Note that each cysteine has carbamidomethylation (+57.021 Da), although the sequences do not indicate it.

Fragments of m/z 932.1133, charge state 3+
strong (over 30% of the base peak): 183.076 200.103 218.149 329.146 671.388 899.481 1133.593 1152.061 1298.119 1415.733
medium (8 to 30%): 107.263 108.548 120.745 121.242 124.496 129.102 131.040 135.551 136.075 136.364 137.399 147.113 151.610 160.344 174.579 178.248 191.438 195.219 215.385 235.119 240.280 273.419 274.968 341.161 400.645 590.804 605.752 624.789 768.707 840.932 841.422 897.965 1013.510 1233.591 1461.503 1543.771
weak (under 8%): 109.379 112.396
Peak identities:
ion	m/z
y_1-H2O	129.102
Y immonium	136.075
y_1	147.113
b_2-NH3	183.076
b_2	200.103
y_2	218.149
internal PH	235.119
b_3	329.146
internal PGW	341.161
y_6	671.388
y_16^2	840.932
y_8	899.481
y_19^2	1013.510
y_10	1133.593
y_21^2	1152.061
y_22^2	1233.591
y_23^2	1298.119
y_14	1415.733
y_15	1543.771
Rank 1: AQEYYNTMLHQGGPAPHPMPGWLAK, probability 0.99
Modified residues: none
Precursor mass error: +0.9 ppm
Measured neutral mass: 2793.318 Da

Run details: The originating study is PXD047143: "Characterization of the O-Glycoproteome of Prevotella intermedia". The sample comes from Prevotella intermedia ATCC 25611 = DSM 20706. Sample details: strain: ATCC 25611. The proteins were cleaved with trypsin. Run on Orbitrap Fusion Lumos.